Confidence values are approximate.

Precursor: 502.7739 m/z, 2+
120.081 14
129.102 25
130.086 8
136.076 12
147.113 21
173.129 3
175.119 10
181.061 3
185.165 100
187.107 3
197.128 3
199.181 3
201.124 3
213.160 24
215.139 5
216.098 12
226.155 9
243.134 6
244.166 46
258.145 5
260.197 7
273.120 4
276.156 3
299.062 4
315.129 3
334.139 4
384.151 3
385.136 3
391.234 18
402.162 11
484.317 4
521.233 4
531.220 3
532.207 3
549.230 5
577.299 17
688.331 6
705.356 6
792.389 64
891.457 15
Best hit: IVSQGEFPK
Match confidence: 99%
Alternatives: none
Mods: none | Precursor neutral mass: 1003.533 Da | Residues whose order the peaks leave open: G5-E6
Labelled peaks:
120.081 14 immonium F
129.102 25 y1-H2O
130.086 8 y1-NH3
136.076 12 unassigned
147.113 21 y1
173.129 3 unassigned
175.119 10 unassigned
181.061 3 unassigned
185.165 100 a2
187.107 3 int(VS)
197.128 3 unassigned
199.181 3 unassigned
201.124 3 unassigned
213.160 24 b2
215.139 5 unassigned
216.098 12 int(SQ)
226.155 9 y2-H2O
243.134 6 unassigned
244.166 46 y2
258.145 5 unassigned
260.197 7 unassigned
273.120 4 int(SQG)
276.156 3 unassigned
299.062 4 unassigned
315.129 3 int(QGE)
334.139 4 int(GEF)
384.151 3 unassigned
385.136 3 unassigned
391.234 18 y3
402.162 11 int(SQGE)
484.317 4 unassigned
521.233 4 unassigned
531.220 3 unassigned
532.207 3 unassigned
549.230 5 unassigned
577.299 17 y5
688.331 6 y6-NH3
705.356 6 y6
792.389 64 y7
891.457 15 y8

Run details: enzyme=trypsin. MS/MS on Q Exactive HF, fragmentation by HCD.